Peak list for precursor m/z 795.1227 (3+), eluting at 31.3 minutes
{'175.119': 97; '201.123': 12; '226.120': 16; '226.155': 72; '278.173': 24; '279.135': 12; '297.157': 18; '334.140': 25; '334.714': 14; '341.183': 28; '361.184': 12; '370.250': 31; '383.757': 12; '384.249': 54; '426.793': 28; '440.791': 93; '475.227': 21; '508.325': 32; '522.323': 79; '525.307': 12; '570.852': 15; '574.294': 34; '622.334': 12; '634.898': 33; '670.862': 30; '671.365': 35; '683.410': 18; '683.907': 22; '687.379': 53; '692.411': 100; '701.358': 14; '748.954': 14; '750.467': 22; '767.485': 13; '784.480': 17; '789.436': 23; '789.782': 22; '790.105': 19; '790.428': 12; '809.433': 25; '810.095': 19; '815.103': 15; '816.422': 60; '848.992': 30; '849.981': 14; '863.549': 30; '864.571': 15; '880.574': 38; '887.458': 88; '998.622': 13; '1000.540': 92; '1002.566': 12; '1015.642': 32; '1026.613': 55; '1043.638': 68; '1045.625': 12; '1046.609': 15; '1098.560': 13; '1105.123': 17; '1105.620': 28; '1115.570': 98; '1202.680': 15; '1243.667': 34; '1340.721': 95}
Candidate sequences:
#1 RRIEIVLYPKDLAEIVNADR - 0.99
Mods: none | Molecular formula: C106H179N31O31 | Calculated monoisotopic mass: 2382.3383 Da | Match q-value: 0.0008 | From protein: OmpA-like domain-containing protein (NITMOv2_2507, A0A0K2GD97) | Position in protein: 494-513 | Protein's organism: Nitrospira moscoviensis | Termini: one end was not made by the enzyme | Order not fixed by the main ion series: R1-E4, A18-D19
Annotation:
- b11²⁺, 692.411
- y10, 1115.570
- y1, 175.119
- y12, 1340.721
- b7²⁺, 440.791
- y9, 1000.540
- y8, 887.458
- b8²⁺, 522.323
- internal-PK, 226.155
- b8, 1043.638
- y7, 816.422
- b8-NH3, 1026.613
- b6²⁺, 384.249
- y6, 687.379
- b7, 880.574
- y12²⁺ 13C, 671.365
- y5, 574.294
- y11, 1243.667
- b10²⁺, 634.898
- a8, 1015.642
- y12²⁺, 670.862
- b7-NH3, 863.549
- b14²⁺, 848.992
- internal-PKD, 341.183
- y19-NH3²⁺, 1105.620
- b4²⁺, 278.173
- b6-NH3, 750.467
- b11-H2O²⁺ 13C, 683.907
- y4, 475.227
- b11-H2O²⁺, 683.410
- b19²⁺, 1105.123
- b9²⁺, 570.852
- b5²⁺, 334.714
- b12²⁺, 748.954
- b6, 767.485
- internal-PKDLA, 525.307
- y5-NH3²⁺, 279.135
- y3, 361.184
- y11²⁺, 622.334

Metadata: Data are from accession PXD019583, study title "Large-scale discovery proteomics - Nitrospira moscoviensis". The sample derives from Nitrospira moscoviensis. Recorded for this sample: strain: M-1; genome: NZ_CP011801.1; material: cells; medium: NOB mineral salts medium with nitrite; setting: membrane bioreactor, steady state; extract: membrane protein fraction (DDM solubilised). The proteins underwent chymotrypsin digestion. These spectra were measured on Q Exactive.